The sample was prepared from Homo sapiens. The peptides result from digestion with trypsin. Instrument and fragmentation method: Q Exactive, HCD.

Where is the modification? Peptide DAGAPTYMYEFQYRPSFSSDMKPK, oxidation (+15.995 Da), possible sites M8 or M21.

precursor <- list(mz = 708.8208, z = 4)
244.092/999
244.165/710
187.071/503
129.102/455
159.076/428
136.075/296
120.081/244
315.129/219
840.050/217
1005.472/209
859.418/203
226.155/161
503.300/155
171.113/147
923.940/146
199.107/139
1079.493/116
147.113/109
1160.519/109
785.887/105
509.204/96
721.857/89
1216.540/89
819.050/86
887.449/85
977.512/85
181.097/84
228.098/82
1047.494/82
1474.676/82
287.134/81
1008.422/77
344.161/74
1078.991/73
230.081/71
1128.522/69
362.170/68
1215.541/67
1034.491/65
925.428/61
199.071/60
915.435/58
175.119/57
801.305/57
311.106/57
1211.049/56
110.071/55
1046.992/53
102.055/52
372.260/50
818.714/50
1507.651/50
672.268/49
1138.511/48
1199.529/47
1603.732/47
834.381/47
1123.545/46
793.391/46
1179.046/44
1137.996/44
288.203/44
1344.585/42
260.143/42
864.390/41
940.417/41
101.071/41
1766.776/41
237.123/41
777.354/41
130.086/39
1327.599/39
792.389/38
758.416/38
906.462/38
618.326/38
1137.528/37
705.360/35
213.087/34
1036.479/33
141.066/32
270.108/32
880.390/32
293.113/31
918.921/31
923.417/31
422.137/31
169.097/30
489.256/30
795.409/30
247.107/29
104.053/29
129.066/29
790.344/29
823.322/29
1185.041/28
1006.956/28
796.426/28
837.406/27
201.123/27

Modified at M8: DAGAPTYM[Oxidation]YEFQYRPSFSSDMKPK. Placement on M8 fits y4 at 503.300, y14^2+ at 859.418 and y16^2+ at 1005.472; placement on M21 does not.

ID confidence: 0.99
Assigned peaks:
m/z 101.071: imm. Q
m/z 102.055: imm. E
m/z 104.053: imm. M
m/z 120.081: imm. F
m/z 129.066: internal AG
m/z 129.102: y1-H2O
m/z 130.086: y1-NH3
m/z 136.075: imm. Y
m/z 147.113: y1
m/z 159.076: a2
m/z 169.097: internal AP
m/z 171.113: internal PT-CO
m/z 181.097: internal PT-H2O
m/z 187.071: b2
m/z 199.107: internal PT
m/z 226.155: y2-H2O
m/z 244.092: b3
m/z 244.165: y2
m/z 260.143: internal MK
m/z 287.134: a4
m/z 293.113: internal YE
m/z 311.106: internal YM[Oxidation]
m/z 315.129: b4
m/z 344.161: internal PTY-H2O
m/z 362.170: internal PTY
m/z 372.260: y3
m/z 503.300: y4
m/z 509.204: internal PTYM[Oxidation]
m/z 618.326: y5
m/z 672.268: internal PTYM[Oxidation]Y
m/z 705.360: y6
m/z 721.857: y12^2+
m/z 785.887: y13^2+
m/z 792.389: y7
m/z 801.305: internal PTYM[Oxidation]YE
m/z 823.322: b8
m/z 840.050: y20^3+
m/z 859.418: y14^2+
m/z 915.435: y15-NH3^2+
m/z 923.940: y15^2+
m/z 1005.472: y16^2+
m/z 1046.992: y17-CH4SO^2+
m/z 1047.494: y17-CH4SO^2+ M+1
m/z 1078.991: y17^2+
m/z 1079.493: y17^2+ M+1
m/z 1123.545: y10
m/z 1128.522: y18-CH4SO^2+
m/z 1160.519: y18^2+
m/z 1179.046: y19-CH4SO^2+
m/z 1211.049: y19^2+